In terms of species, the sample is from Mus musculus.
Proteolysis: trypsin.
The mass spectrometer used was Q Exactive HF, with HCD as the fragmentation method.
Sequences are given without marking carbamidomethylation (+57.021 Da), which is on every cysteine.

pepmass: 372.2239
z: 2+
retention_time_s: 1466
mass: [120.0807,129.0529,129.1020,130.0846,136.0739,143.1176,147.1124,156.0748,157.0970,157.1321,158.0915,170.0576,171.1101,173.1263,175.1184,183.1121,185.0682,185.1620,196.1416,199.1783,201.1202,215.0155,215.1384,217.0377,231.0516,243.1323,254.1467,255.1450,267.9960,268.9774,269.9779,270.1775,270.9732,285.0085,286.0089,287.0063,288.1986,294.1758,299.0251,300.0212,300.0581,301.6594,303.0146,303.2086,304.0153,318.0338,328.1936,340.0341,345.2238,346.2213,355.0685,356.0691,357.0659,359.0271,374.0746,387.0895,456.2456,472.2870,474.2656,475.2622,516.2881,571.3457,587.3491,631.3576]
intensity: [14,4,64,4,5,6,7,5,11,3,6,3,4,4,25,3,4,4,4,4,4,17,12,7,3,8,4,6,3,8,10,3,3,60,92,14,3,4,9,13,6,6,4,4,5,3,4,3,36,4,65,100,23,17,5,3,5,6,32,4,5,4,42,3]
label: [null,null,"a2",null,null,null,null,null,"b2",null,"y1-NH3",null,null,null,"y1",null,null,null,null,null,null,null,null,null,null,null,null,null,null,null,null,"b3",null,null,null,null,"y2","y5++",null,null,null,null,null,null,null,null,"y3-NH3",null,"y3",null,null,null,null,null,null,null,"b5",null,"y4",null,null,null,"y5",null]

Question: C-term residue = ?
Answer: R (arginine).

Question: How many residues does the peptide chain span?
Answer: The peptide is 7 residues long.

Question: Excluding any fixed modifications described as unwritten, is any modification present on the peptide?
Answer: Nope.

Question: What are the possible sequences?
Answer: {"GVLEGIR": "very likely, 95%"}

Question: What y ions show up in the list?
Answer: y1, y2, y3, y4 and y5.

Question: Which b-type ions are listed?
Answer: b2, b3 and b5.